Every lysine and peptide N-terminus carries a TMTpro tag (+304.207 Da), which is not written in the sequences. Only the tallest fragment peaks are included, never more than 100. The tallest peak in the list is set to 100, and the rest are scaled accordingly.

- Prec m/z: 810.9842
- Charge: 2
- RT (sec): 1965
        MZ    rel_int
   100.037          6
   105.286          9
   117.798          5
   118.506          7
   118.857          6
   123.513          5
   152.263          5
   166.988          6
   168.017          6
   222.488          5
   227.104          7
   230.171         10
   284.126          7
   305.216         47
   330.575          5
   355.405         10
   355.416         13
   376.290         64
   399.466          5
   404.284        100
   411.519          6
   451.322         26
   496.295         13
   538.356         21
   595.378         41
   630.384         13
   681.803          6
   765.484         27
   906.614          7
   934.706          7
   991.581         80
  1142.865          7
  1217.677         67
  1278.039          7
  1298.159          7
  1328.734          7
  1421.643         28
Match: VPEPEGLGSK, almost certain, 99%
Modified residues: only the fixed ones; Mass error: +9.8 ppm; Share of listed intensity explained: 73%; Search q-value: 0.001; Precursor neutral mass: 1619.954 Da; Order taken from the database: P2-E3, P4-E5, G6-L7
Annotated peaks: 404.284 -> b1 | 991.581 -> y7 | 1217.677 -> y9 | 376.290 -> a1 | 305.216 -> whole tag | 595.378 -> y3 | 765.484 -> y5 | 451.322 -> y1 | 538.356 -> y2 | 496.295 -> y7^2+ | 630.384 -> b3 | 227.104 -> int(PE) | 284.126 -> int(PEG)

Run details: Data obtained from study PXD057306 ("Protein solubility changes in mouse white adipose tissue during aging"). The sample originates from Mus musculus. Experimental condition: run type: fraction series; material: white adipose tissue; fraction: basic pH reverse phase fraction 26. Peptides were generated by digestion with trypsin. Spectra were acquired by HCD fragmentation; the instrument was Q Exactive HF.